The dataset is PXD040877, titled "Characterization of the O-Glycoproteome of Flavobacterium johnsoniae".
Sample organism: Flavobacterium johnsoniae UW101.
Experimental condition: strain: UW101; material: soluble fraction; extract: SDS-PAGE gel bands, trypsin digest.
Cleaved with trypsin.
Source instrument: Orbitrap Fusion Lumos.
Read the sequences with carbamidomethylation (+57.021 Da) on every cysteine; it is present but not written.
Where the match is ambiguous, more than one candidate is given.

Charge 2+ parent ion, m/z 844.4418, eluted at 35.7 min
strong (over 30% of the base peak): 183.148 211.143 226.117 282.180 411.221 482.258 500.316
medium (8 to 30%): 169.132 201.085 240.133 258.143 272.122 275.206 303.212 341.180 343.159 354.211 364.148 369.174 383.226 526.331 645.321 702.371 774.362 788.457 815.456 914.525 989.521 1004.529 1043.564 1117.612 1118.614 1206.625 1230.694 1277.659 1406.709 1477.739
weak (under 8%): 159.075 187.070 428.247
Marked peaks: 275.206 y2, 500.316 y4, 702.371 y6, 815.456 y7, 914.525 y8, 1043.564 y9, 1206.625 y10, 1277.659 y11, 1406.709 y12, 1477.739 y13, 211.143 b2, 282.180 b3, 411.221 b4, 482.258 b5, 645.321 b6, 774.362 b7, 183.148 a2, 383.226 a4, 201.085 int. AE, 226.117 int. PQ, 272.122 int. AAE, 343.159 int. AAEA, 354.211 int. PQK, 364.148 int. EAY
Proposed sequence: [Delta:H(2)C(2)]-LAAEAYEVLSDPQKK
How sure: 90%
Modified residues: an acetaldehyde adduct on the N-terminus; Matched intensity: 74%; Cleavages seen: 10 of 14; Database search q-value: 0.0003; Species: Flavobacterium johnsoniae; Precursor neutral mass: 1686.869 Da; Stretches of unproven order: L1-A2, S10-D11, P12-Q13